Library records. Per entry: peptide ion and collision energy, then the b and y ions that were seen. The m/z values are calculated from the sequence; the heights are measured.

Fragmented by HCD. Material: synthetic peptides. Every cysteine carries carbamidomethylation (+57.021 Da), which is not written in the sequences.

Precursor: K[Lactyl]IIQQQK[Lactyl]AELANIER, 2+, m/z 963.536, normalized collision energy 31
• (175.119, 44) [y1]
• (304.162, 20) [y2]
• (314.207, 100) [b2]
• (417.246, 14) [y3]
• (427.292, 54) [b3]
• (458.248, 1) [y8^2]
• (531.289, 34) [y4]
• (555.350, 16) [b4]
• (602.326, 41) [y5]
• (606.335, 1) [b9^2]
• (622.336, 12) [y10^2]
• (683.409, 8) [b5]
• (686.365, 1) [y11^2]
• (698.396, 8) [b11^2]
• (715.410, 28) [y6]
• (811.467, 8) [b6]
• (844.452, 26) [y7]
• (915.489, 66) [y8]
• (1011.583, 9) [b7]
• (1115.605, 31) [y9]
• (1211.663, 3) [b9]
• (1243.664, 35) [y10]
• (1324.747, 2) [b10]
• (1371.723, 40) [y11]
• (1499.781, 31) [y12]
• (1612.865, 18) [y13]

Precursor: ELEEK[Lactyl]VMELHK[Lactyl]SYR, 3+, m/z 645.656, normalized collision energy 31
• (175.119, 72) [y1]
• (243.134, 38) [b2]
• (338.182, 1) [y2]
• (372.177, 8) [b3]
• (381.698, 44) [y5^2]
• (425.214, 24) [y3]
• (438.240, 56) [y6^2]
• (502.762, 11) [y7^2]
• (568.282, 100) [y8^2]
• (617.816, 62) [y9^2]
• (625.330, 41) [y4]
• (717.874, 43) [y10^2]
• (762.389, 68) [y5]
• (782.395, 19) [y11^2]
• (846.917, 1) [y12^2]
• (875.473, 31) [y6]
• (880.924, 2) [b13^2]
• (903.459, 13) [y13^2]
• (1004.516, 35) [y7]
• (1135.556, 66) [y8]

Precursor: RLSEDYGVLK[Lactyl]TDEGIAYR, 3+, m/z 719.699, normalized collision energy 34
• (175.119, 90) [y1]
• (338.182, 15) [y2]
• (409.219, 24) [y3]
• (411.193, 6) [b7^2]
• (522.303, 9) [y4]
• (579.325, 42) [y5]
• (601.294, 35) [b5]
• (708.367, 50) [y6]
• (764.357, 6) [b6]
• (821.379, 64) [b7]
• (823.394, 51) [y7]
• (920.447, 76) [b8]
• (924.442, 100) [y8]
• (1033.531, 47) [b9]
• (1124.558, 47) [y9]
• (1233.647, 10) [b10]
• (1237.642, 21) [y10]

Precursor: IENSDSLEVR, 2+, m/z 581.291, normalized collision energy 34
• (175.119, 100) [y1]
• (243.134, 20) [b2]
• (274.187, 6) [y2]
• (516.314, 18) [y4]
• (603.346, 12) [y5]
• (718.373, 12) [y6]
• (805.405, 13) [y7]

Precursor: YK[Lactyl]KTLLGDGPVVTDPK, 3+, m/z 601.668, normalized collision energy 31
• (147.113, 40) [y1]
• (244.166, 100) [y2]
• (353.710, 4) [b5^2]
• (359.193, 17) [y3]
• (378.219, 8) [y7^2]
• (410.252, 6) [b6^2]
• (460.240, 18) [y4]
• (559.309, 21) [y5]
• (658.377, 6) [y6]
• (706.413, 12) [b5]
• (755.430, 16) [y7]
• (780.419, 1) [b14^2]
• (812.451, 2) [y8]
• (876.519, 1) [b7]
• (927.478, 14) [y9]
• (984.500, 15) [y10]
• (991.546, 3) [b8]
• (1048.567, 4) [b9]
• (1097.584, 2) [y11]
• (1244.688, 1) [b11]
• (1311.715, 1) [y13]

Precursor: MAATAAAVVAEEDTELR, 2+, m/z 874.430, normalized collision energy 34
• (175.119, 6) [y1]
• (274.122, 4) [b3]
• (288.203, 2) [y2]
• (446.207, 2) [b5]
• (518.293, 1) [y4]
• (616.312, 8) [y11^2]
• (687.349, 2) [y13^2]
• (687.349, 2) [b8]
• (773.391, 2) [y15^2]
• (857.455, 1) [b10]
• (986.498, 1) [b11]
• (1231.616, 100) [y11]

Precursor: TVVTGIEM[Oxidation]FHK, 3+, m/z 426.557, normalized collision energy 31
• (147.113, 40) [y1]
• (201.123, 100) [b2]
• (284.172, 14) [y2]
• (300.192, 9) [b3]
• (354.163, 9) [y5^2]
• (410.705, 7) [y6^2]
• (431.240, 8) [y3]
• (439.215, 19) [y7^2]
• (489.739, 53) [y8^2]
• (539.273, 23) [y9^2]
• (571.345, 2) [b6]
• (578.276, 10) [y4]
• (588.808, 2) [y10^2]
• (700.388, 1) [b7]
• (707.318, 16) [y5]
• (820.402, 4) [y6]
• (877.424, 27) [y7]
• (978.471, 6) [y8]
• (1077.540, 1) [y9]

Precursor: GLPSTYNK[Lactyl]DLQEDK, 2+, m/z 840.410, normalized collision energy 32
• (147.113, 8) [y1]
• (171.113, 3) [b2]
• (262.140, 14) [y2]
• (355.198, 1) [b4]
• (391.182, 10) [y3]
• (519.241, 7) [y4]
• (632.325, 6) [y5]
• (645.322, 2) [b11^2]
• (706.831, 3) [y11^2]
• (733.352, 3) [b7]
• (747.352, 9) [y6]
• (755.357, 26) [y12^2]
• (1048.495, 1) [b9]
• (1061.511, 100) [y8]
• (1161.579, 1) [b10]
• (1224.574, 13) [y9]
• (1325.622, 10) [y10]
• (1412.654, 4) [y11]
• (1418.680, 24) [b12]
• (1509.707, 2) [y12]
• (1533.707, 5) [b13]